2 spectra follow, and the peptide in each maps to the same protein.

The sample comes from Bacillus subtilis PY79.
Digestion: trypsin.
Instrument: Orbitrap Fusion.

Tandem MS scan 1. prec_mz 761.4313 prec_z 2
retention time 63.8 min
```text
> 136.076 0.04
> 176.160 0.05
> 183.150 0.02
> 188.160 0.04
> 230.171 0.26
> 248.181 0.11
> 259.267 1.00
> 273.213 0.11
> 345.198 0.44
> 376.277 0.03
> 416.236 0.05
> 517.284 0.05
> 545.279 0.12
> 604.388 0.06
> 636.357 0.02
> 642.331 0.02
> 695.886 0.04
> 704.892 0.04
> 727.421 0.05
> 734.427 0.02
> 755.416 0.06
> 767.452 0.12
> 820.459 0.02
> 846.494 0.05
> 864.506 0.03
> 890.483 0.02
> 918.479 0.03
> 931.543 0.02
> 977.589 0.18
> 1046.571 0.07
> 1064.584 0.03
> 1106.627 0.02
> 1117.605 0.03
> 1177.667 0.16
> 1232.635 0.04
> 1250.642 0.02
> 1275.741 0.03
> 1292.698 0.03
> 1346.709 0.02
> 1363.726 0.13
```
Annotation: 604.388: y_3 +K(tmt)DL; 767.452: y_4 +Y; 977.589: y_6 +PI; 1106.627: y_7 +E; 1177.667: y_8 +A; 345.198: b_1 +(tmt)-N(deam); 416.236: b_2 +A; 545.279: b_3 +E; 642.331: b_4 +P; 755.416: b_5 +I; 918.479: b_6 +Y; 1275.741: b_7 +K(tmt); 695.886: b_8++ +D; 517.284: a_3; 727.421: a_5; 890.483: a_6; 636.357: internal YK(tmt)D; 846.494: internal PIYK(tmt)D; 136.076: imm Y; 230.171: cleaved tag
Ranked matches: {"(tmt)-N(deam)AEPIYK(tmt)DL": "99%"}

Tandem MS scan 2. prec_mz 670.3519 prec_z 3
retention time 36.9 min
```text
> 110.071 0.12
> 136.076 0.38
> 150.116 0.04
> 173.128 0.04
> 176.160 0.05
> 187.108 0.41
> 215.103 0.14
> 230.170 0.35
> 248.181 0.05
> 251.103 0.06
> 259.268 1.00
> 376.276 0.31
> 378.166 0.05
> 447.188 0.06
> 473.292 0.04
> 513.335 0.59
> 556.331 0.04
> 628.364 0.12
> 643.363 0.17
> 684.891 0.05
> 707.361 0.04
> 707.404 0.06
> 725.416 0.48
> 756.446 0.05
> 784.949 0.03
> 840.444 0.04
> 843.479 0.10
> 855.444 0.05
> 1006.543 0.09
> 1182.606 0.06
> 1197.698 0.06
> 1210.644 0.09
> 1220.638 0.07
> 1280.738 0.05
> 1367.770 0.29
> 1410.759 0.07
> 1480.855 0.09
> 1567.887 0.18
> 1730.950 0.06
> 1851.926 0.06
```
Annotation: 376.276: y_1 +K(tmt); 513.335: y_2 +H; 628.364: y_3 +D; 725.416: y_4 +P; 840.444: y_5 +D; 1197.698: y_6 +K(tmt); 215.103: b_2 +DV; 378.166: b_3 +Y; 707.404: y_4-H2O; 1280.738: y_7-CH4SO; 1367.770: y_8-CH4SO; 1480.855: y_9-CH4SO; 1567.887: y_10-CH4SO; 1730.950: y_11-CH4SO; 447.188: b_4-H2O; 1220.638: b_9-CH4SO; 187.108: a_2; 251.103: internal YS; 473.292: internal K(tmt)D; 707.361: internal SM(ox)K(tmt)D; 110.071: imm H; 136.076: imm Y; 230.170: cleaved tag
Ranked matches: {"DVYSISM(ox)K(tmt)DPDHK(tmt)": "99%"}

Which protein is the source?
Sporulation protein YpeB (ypeB, P38490).

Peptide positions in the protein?
DVYSISMKDPDHK (252-264), NAEPIYKDL (442-450).

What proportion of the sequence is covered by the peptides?
22 of the 450 residues, or 5%.